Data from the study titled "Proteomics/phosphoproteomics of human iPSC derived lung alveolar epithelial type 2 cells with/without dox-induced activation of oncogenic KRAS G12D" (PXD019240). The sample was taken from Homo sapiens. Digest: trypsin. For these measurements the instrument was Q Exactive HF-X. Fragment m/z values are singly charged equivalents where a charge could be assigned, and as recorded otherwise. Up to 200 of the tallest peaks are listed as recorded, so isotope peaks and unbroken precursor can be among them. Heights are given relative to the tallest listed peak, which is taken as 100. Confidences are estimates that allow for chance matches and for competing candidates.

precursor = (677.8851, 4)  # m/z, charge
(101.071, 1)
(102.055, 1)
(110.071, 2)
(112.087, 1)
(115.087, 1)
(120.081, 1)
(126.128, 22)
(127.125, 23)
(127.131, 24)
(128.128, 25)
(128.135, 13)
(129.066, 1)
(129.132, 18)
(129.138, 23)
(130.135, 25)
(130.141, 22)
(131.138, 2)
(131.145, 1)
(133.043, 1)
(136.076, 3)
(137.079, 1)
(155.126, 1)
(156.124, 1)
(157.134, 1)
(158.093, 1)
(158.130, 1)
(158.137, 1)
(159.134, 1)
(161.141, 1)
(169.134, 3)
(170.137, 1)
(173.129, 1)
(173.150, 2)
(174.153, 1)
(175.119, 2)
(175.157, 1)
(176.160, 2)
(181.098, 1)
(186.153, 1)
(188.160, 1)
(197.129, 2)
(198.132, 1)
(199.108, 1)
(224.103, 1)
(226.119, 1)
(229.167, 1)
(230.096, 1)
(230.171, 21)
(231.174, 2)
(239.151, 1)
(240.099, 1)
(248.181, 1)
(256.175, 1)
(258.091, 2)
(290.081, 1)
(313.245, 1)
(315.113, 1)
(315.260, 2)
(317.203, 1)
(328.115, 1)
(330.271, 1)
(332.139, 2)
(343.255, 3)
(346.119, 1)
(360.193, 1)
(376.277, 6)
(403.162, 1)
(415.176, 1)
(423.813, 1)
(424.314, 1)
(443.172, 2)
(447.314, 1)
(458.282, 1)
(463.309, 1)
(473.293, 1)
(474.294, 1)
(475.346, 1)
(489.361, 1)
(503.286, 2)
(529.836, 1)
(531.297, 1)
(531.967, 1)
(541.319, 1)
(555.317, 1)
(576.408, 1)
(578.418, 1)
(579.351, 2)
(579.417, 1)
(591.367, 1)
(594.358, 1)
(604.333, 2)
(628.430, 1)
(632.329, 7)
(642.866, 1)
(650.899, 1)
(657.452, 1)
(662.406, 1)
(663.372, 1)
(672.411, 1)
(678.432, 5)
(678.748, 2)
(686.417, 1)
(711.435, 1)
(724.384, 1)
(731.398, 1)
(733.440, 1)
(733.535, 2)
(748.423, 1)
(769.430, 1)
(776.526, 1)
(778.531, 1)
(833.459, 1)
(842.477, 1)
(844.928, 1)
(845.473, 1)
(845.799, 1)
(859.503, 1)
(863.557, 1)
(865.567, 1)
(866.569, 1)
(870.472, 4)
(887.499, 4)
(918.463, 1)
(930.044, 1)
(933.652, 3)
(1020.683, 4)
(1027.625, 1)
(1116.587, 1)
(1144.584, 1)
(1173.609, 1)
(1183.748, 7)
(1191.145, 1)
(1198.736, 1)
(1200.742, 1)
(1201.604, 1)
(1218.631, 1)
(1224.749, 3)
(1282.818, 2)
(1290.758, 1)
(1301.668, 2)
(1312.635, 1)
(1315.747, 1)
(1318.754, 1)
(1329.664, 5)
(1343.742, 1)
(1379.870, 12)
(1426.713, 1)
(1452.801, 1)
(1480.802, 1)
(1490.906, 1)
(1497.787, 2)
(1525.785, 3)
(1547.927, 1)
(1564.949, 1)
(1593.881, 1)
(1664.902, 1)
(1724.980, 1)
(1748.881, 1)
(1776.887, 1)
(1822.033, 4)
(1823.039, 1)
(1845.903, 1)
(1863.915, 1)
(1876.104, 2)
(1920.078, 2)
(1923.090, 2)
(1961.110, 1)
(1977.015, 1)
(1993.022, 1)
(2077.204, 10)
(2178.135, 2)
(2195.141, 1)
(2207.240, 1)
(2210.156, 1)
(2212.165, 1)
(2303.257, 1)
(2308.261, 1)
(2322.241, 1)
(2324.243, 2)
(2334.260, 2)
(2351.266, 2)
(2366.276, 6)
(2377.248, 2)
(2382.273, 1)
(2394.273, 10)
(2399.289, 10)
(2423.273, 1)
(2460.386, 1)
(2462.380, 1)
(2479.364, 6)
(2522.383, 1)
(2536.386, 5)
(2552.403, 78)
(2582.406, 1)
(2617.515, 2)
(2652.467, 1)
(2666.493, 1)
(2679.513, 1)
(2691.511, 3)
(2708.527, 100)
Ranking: {"(+229.16)-IC(+57.02)EVRPC(+57.02)GQPVYSSLK(+229.16)K(+229.16)": "99%"}
Mods: a TMT 6/10/11-plex tag on the N-terminus, carbamidomethylation on C2, carbamidomethylation on C7, a TMT 6/10/11-plex tag on K16 and a TMT 6/10/11-plex tag on K17 | Molecular formula: C111[13C]12H205N28[15N]3O32S2 | Precursor mass error: -0.3 ppm | Backbone bonds with an ion: 16 of 16 | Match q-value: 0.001 | Taxon: Homo sapiens | Observed mass: 2707.511 Da
Interpreted peaks:
| m/z | ion |
|---|---|
| 101.071 | immonium Q |
| 102.055 | immonium E |
| 112.087 | immonium R-NH3 |
| 126.128 | reporter ion |
| 127.125 | reporter ion |
| 127.131 | reporter ion |
| 128.128 | reporter ion |
| 128.135 | reporter ion |
| 129.132 | reporter ion |
| 129.138 | reporter ion |
| 130.135 | reporter ion |
| 130.141 | reporter ion |
| 131.138 | reporter ion |
| 131.145 | reporter ion |
| 133.043 | immonium C(cam) |
| 136.076 | immonium Y |
| 137.079 | immonium Y M+1 |
| 230.171 | whole tag |
| 231.174 | whole tag M+1 |
| 315.113 | int(PC(+57.02)G) |
| 315.260 | a1 |
| 343.255 | b1 |
| 346.119 | int(C(+57.02)GQ) |
| 360.193 | int(PVY) |
| 376.277 | y1 |
| 423.813 | y3++ |
| 424.314 | y3++ M+1 |
| 443.172 | int(PC(+57.02)GQ) |
| 503.286 | b2 |
| 604.333 | a3 |
| 632.329 | b3 |
| 731.398 | b4 |
| 733.535 | y2 |
| 844.928 | b12++ |
| 859.503 | a5 |
| 870.472 | b5-NH3 |
| 887.499 | b5 |
| 933.652 | y4 |
| 1020.683 | y5 |
| 1116.587 | a7 |
| 1144.584 | b7 |
| 1173.609 | a8 |
| 1183.748 | y6 |
| 1201.604 | b8 |
| 1282.818 | y7 |
| 1301.668 | a9 |
| 1312.635 | b9-NH3 |
| 1329.664 | b9 |
| 1379.870 | y8 |
| 1426.713 | b10 |
| 1490.906 | y9-NH3 |
| 1497.787 | a11 |
| 1525.785 | b11 |
| 1547.927 | y10-NH3 |
| 1564.949 | y10 |
| 1724.980 | y11 |
| 1822.033 | y12 |
| 1823.039 | y12 M+1 |
| 1961.110 | y13-NH3 |
| 2077.204 | y14 |
| 2366.276 | y16 |
| 2708.527 | parent |